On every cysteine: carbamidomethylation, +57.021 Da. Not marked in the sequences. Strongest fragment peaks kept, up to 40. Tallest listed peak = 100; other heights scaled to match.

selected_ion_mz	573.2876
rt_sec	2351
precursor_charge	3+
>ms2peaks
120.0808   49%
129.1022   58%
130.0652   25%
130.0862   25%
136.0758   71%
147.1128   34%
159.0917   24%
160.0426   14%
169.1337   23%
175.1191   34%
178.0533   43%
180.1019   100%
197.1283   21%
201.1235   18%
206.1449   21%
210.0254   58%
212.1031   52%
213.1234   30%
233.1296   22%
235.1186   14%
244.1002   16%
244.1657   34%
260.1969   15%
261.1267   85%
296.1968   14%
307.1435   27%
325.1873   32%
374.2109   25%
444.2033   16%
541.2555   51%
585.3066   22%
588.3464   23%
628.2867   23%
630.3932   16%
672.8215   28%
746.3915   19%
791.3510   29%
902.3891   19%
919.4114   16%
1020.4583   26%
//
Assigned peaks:
- y(1) +K, 147.1128
- y(2) +C, 307.1435
- y(3) +H, 444.2033
- y(4) +P, 541.2555
- y(5) +S, 628.2867
- y(6) +Y, 791.3510
- y(7) +Q, 919.4114
- y(8) +T, 1020.4583
- y(11)++ +PNI, 672.8215
- b(2) +LM[Oxidation], 261.1267
- b(3) +I, 374.2109
- b(5) +PN, 585.3066
- y(1)-H2O, 129.1022
- y(1)-NH3, 130.0862
- y(7)-NH3, 902.3891
- b(2)-CH4SO, 197.1283
- a(2), 233.1296
- internal PN, 212.1031
- internal PH, 235.1186
- internal IPN, 325.1873
- imm(Y), 136.0758
Candidate: LM[Oxidation]IPNITQYSPHCK, secure
PTMs: oxidation on M2
Formula: C75H120N20O22S2
Monoisotopic mass: 1716.8327 Da
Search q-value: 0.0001
From protein: L-lactate dehydrogenase A-like 6A (LDHAL6A, Q6ZMR3)
Location: 119-132
Taxon: Homo sapiens
Order not fixed by the main ion series: L1-M2, P4-N5

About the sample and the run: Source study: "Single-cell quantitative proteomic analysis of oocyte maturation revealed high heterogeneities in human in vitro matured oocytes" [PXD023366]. Species of origin: Homo sapiens. Experimental condition: material: oocyte (single cell); time: germinal vesicle stage; treatment: none (immature). The proteins underwent trypsin digestion. Recorded with HCD fragmentation (instrument: Q Exactive HF).